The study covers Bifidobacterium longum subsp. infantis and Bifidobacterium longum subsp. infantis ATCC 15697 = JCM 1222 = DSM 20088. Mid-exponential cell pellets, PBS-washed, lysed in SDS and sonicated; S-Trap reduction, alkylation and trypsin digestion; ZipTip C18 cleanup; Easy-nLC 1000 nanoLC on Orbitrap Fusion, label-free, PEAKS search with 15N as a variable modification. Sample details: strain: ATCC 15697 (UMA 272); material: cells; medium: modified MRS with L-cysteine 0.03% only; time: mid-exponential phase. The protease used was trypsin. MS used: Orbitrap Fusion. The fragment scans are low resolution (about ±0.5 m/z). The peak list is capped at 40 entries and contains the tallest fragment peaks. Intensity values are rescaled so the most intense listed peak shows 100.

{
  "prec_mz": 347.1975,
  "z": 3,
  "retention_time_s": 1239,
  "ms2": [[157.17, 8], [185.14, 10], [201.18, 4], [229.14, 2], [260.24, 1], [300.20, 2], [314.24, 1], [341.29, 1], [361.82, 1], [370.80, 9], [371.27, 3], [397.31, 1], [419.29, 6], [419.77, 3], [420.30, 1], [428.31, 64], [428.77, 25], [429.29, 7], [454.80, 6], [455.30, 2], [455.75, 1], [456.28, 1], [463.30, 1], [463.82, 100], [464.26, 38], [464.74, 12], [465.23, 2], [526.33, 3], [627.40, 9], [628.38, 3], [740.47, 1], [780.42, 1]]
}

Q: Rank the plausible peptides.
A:
  IADLTEHLK (99%)

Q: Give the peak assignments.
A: 157.17 = a2, 185.14 = b2, 300.20 = b3, 370.80 = y6 2+, 419.29 = y7-H2O 2+, 428.31 = y7 2+, 454.80 = y8-H2O 2+, 463.82 = y8 2+, 526.33 = y4, 627.40 = y5, 628.38 = y5 iso1, 740.47 = y6, 780.42 = b7